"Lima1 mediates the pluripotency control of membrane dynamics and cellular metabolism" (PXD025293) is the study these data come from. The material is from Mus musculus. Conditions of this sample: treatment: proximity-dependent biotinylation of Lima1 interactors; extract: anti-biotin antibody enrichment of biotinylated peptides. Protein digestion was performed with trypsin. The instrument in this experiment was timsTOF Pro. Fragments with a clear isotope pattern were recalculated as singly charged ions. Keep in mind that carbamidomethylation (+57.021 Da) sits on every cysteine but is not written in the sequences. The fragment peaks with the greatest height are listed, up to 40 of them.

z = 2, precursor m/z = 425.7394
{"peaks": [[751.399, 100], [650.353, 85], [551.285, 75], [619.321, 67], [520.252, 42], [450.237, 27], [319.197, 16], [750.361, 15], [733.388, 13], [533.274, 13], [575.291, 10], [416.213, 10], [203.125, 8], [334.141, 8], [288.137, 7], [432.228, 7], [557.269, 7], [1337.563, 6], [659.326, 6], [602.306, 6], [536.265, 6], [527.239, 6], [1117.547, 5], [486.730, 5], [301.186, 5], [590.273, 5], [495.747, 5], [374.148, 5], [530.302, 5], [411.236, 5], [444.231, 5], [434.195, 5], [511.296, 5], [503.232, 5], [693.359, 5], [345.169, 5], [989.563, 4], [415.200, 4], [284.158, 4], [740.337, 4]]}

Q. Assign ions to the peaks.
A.
301.19 → y3-H2O
319.20 → y3
334.14 → internal-TMT
432.23 → y4-H2O
450.24 → y4
533.27 → y5-H2O
551.29 → y5
650.35 → y6
733.39 → y7-H2O
751.40 → y7

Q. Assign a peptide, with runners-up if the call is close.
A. VTVTMTAK
Confidence: 0.99

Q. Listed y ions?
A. y3, y4, y5, y6 and y7.